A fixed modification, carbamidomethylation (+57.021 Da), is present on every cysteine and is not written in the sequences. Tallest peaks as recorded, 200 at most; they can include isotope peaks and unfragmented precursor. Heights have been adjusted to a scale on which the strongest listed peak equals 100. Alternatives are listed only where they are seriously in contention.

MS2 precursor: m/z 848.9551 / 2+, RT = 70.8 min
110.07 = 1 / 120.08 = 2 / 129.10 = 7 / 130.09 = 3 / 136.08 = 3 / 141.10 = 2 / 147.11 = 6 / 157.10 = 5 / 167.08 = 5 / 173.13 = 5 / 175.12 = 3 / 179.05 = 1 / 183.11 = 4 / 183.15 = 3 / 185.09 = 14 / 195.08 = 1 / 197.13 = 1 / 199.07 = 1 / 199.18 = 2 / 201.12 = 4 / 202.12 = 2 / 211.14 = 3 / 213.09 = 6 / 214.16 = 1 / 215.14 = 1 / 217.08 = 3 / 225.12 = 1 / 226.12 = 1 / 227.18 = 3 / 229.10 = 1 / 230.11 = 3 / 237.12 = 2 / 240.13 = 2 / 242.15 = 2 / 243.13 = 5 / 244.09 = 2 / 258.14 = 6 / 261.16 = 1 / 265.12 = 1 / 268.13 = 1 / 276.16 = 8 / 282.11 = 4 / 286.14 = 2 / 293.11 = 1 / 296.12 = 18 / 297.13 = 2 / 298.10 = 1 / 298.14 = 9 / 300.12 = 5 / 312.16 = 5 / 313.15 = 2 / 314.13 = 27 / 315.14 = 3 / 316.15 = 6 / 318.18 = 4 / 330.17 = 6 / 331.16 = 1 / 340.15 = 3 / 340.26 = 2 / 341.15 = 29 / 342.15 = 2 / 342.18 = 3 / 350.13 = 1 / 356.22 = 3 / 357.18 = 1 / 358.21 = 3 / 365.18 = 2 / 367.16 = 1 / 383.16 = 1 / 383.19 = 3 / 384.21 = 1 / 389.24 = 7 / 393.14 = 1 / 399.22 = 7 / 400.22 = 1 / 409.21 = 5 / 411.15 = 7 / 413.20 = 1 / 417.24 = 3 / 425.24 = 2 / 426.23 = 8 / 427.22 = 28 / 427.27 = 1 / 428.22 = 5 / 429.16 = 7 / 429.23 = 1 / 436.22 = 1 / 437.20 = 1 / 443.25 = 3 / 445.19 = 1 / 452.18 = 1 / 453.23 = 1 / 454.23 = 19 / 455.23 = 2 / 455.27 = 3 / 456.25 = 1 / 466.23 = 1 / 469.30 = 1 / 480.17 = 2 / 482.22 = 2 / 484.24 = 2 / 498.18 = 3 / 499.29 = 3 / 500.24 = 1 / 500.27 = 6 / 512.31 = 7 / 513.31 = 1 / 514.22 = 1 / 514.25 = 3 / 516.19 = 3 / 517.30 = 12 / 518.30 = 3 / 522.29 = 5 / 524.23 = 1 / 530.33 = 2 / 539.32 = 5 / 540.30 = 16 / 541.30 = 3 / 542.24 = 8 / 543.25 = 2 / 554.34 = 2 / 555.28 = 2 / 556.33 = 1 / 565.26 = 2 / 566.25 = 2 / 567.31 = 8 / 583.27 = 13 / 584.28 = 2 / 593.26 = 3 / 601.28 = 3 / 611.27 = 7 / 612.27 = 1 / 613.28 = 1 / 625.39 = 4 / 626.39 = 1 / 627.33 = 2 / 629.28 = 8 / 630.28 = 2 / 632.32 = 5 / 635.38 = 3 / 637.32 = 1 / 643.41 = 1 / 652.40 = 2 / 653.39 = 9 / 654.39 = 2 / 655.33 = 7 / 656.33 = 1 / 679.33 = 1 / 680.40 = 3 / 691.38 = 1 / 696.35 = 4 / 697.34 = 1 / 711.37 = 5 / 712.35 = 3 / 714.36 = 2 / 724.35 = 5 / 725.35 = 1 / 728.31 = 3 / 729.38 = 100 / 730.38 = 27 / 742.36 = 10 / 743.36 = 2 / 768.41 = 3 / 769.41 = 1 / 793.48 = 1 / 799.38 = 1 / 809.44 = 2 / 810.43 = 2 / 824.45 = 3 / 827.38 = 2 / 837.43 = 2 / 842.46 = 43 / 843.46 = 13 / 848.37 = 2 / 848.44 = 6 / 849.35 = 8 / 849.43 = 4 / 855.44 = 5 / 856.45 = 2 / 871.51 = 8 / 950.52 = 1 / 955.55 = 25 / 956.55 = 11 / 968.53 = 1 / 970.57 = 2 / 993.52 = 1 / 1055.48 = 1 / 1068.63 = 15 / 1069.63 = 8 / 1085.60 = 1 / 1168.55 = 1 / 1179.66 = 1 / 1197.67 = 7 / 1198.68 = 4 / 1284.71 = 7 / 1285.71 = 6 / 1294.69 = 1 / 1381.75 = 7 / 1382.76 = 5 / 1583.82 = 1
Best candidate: LSDPSELLLPDQIEK
Certainty: firm
PTMs: none
Elemental formula: C75H125N17O27
Bonds covered: 14 of 14
Precursor neutral mass: 1695.896 Da
Identified fragments: 129.10 y1-H2O, 130.09 y1-NH3, 147.11 y1, 157.10 int(PS-CO), 167.08 int(PS-H2O), 173.13 a2, 183.11 b2-H2O, 183.15 int(LP-CO), 185.09 int(PS), 199.07 int(SE-H2O), 199.18 int(LL-CO), 201.12 b2, 211.14 int(LP), 213.09 int(DP), 214.16 int(QI-CO), 215.14 int(EL-CO), 217.08 int(SE), 225.12 int(EL-H2O), 227.18 int(LL), 242.15 int(QI), 243.13 int(EL), 244.09 int(DQ), 258.14 y2-H2O, 276.16 y2, 282.11 int(SDP-H2O), 296.12 int(PSE-H2O), 297.13 int(PSE-H2O) isotope, 298.14 b3-H2O, 300.12 int(SDP), 312.16 int(SEL-H2O), 314.13 int(PSE), 315.14 int(PSE) isotope, 316.15 b3, 330.17 int(SEL), 340.26 int(LLL), 341.15 int(PDQ), 342.15 int(PDQ) isotope, 356.22 int(ELL), 357.18 int(DQI), 389.24 y3, 413.20 b4, 427.22 int(PSEL), 428.22 int(PSEL) isotope, 429.16 int(DPSE), 443.25 int(SELL), 454.23 int(LPDQ), 455.23 int(LPDQ) isotope, 469.30 int(ELLL), 482.22 b5-H2O, 499.29 y4-H2O, 500.24 b5, 500.27 y4-NH3, 517.30 y4, 518.30 y4 isotope, 540.30 int(PSELL), 541.30 int(PSELL) isotope, 583.27 int(PDQIE), 584.28 int(PDQIE) isotope, 601.28 a6, 611.27 b6-H2O, 612.27 b6-H2O isotope, 629.28 b6, 630.28 b6 isotope, 632.32 y5, 653.39 int(PSELLL), 654.39 int(PSELLL) isotope, 691.38 y12(2+), 711.37 y6-H2O, 712.35 y6-NH3, 714.36 a7, 724.35 b7-H2O, 725.35 b7-H2O isotope, 729.38 y6, 730.38 y6 isotope, 742.36 b7, 743.36 b7 isotope, 824.45 y7-H2O, 837.43 b8-H2O, 842.46 y7, 843.46 y7 isotope, 855.44 b8, 856.45 b8 isotope, 950.52 b9-H2O, 955.55 y8, 956.55 y8 isotope, 968.53 b9, 1068.63 y9, 1069.63 y9 isotope, 1179.66 y10-H2O, 1197.67 y10, 1198.68 y10 isotope, 1284.71 y11, 1285.71 y11 isotope, 1381.75 y12, 1382.76 y12 isotope, 1583.82 y14

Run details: The sample was prepared from Homo sapiens. Experimental condition: clinical group: histologically normal; time: adult; material: frontal cortex; extract: basic reversed-phase peptide fractionation; method: basic reversed-phase fractionation, LTQ Orbitrap Elite; fraction: 08. The spectra were recorded with HCD fragmentation.